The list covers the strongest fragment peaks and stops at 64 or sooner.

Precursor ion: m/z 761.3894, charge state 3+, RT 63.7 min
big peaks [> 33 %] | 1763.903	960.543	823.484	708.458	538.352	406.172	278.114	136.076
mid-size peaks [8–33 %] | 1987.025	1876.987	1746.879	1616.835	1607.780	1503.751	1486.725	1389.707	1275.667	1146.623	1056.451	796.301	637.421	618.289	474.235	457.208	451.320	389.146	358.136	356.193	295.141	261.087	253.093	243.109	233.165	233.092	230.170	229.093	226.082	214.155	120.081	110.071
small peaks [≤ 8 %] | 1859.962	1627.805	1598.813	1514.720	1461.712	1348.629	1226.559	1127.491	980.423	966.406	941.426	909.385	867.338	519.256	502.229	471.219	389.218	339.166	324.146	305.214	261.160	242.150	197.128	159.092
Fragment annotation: 136.076 [immonium Y], 960.543 [y6], 538.352 [y2], 823.484 [y5], 708.458 [y4], 1763.903 [y12], 278.114 [b2], 406.172 [b3], 1503.751 [y10], 637.421 [y3], 1146.623 [y7], 1616.835 [y11], 451.320 [y1], 110.071 [immonium H], 243.109 [int. NQ], 120.081 [immonium F], 389.146 [b3-NH3], 1876.987 [y13], 261.087 [b2-NH3], 358.136 [int. NNE], 1389.707 [y9], 1486.725 [y10-NH3], 1746.879 [y12-NH3], 214.155 [int. QL-CO], 356.193 [int. NQL], 233.165 [int. LF-CO], 253.093 [int. HD], 1275.667 [y8], 229.093 [int. NN], 1987.025 [y14-H2O], 261.160 [int. LF], 471.219 [int. INNE], 519.256 [b4], 242.150 [int. QL], 1598.813 [y11-H2O], 159.092 [immonium W], 324.146 [int. WH], 502.229 [b4-NH3], 389.218 [int. QLF], 1859.962 [y13-NH3], 305.214 [whole tag]
Assignment: YNQLFINNEWHDAVSK(+304.21)
How sure: 0.99
Other possibilities: none close
Modifications: a TMTpro tag on K16
Calculated monoisotopic mass: 2281.1452 Da
Protein's organism: Rattus norvegicus
Precursor neutral mass: 2281.146 Da

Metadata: Taxonomy: Rattus norvegicus. Sample details: material: hippocampus; time: young adult (8 weeks old at start); tmt mix: ethanol gavage and water gavage rats; fraction: 22. Protease used: trypsin. The instrument in this experiment was Q Exactive HF.